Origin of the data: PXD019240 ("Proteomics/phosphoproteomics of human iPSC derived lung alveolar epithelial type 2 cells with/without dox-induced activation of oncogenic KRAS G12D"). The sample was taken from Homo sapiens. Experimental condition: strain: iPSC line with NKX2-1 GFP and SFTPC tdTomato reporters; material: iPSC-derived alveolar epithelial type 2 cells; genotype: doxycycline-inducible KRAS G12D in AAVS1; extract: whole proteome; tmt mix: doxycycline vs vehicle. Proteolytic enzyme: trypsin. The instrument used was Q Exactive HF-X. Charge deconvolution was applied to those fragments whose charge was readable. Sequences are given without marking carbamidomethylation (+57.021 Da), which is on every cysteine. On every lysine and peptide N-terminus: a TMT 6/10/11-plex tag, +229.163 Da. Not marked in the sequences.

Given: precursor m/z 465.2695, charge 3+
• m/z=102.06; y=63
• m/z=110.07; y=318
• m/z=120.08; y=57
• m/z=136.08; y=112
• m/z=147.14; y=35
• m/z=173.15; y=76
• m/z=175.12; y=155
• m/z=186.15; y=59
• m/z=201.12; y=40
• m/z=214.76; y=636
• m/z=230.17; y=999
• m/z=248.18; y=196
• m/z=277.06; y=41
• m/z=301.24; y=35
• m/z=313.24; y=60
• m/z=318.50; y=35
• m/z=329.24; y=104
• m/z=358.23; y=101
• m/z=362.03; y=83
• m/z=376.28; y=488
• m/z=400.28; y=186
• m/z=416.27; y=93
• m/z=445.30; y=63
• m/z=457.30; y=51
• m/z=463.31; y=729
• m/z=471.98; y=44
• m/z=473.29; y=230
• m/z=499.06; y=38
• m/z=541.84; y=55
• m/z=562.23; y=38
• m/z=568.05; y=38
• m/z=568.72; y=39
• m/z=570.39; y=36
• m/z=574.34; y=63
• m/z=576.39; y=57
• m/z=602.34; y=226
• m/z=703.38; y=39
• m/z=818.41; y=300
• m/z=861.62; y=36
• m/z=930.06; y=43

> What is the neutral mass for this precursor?
1392.787 Da, from (m/z − 1.00728) × 3.

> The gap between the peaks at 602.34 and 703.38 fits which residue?
It works out to 101.04, which fits threonine (T) (residue mass 101.05).

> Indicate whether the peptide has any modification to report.
No modifications to list.

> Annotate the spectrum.
230.17	cleaved tag
463.31	y2
376.28	y1
818.41	b6
473.29	b3
602.34	b4
329.24	b1
416.27	b2
102.06	immonium E
574.34	a4
445.30	a3
576.39	y3
703.38	b5
301.24	a1

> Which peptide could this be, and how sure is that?
VSGETDLSK
Match confidence: near certain

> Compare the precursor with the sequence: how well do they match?
Theoretical m/z 465.2695; mass error 0.0 ppm.

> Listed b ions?
b1, b2, b3, b4, b5 and b6.

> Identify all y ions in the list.
y1, y2 and y3.